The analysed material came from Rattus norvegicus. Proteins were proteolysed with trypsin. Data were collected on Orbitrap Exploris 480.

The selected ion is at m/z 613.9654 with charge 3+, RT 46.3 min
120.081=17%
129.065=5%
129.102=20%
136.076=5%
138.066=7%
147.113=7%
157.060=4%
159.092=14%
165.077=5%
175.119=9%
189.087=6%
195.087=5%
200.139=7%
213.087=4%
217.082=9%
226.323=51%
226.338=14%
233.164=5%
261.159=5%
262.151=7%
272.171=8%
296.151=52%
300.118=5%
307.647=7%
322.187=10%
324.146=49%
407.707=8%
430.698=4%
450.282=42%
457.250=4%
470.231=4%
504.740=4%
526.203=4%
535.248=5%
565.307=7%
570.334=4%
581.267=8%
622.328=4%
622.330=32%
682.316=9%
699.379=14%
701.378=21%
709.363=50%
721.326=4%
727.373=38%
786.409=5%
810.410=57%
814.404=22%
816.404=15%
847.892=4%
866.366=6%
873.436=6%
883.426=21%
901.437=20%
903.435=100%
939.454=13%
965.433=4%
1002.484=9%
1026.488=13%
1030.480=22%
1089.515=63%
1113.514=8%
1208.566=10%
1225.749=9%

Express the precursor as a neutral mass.
1838.874 Da, where the mass equals 3 times (m/z − 1.00728).

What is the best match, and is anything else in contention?
NLRDDISSETSGDFRK
Probability correct: 0.99

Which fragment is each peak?
| m/z | ion |
|---|---|
| 120.08 | immonium F |
| 129.10 | y1-H2O |
| 147.11 | y1 |
| 200.14 | a2 |
| 307.65 | b5++ |
| 407.71 | b7++ |
| 450.28 | y3 |
| 470.23 | y8++ |
| 504.74 | y9-H2O++ |
| 565.31 | y4 |
| 622.33 | y5 |
| 699.38 | a6 |
| 709.36 | y6 |
| 727.37 | b6 |
| 786.41 | a7 |
| 810.41 | y7 |
| 814.40 | b7 |
| 883.43 | b8-H2O |
| 901.44 | b8 |
| 939.45 | y8 |
| 1002.48 | a9 |
| 1026.49 | y9 |
| 1030.48 | b9 |
| 1113.51 | y10 |
Likely co-fragmented peptide: HWSDMLANPR, charge 2, m/z 613.79; its peaks: y1 175.12, y2 272.17, b2 324.15, y4 457.25, b4 526.20, y5 570.33, y6 701.38, y7 816.40, y8 903.44, y9 1089.52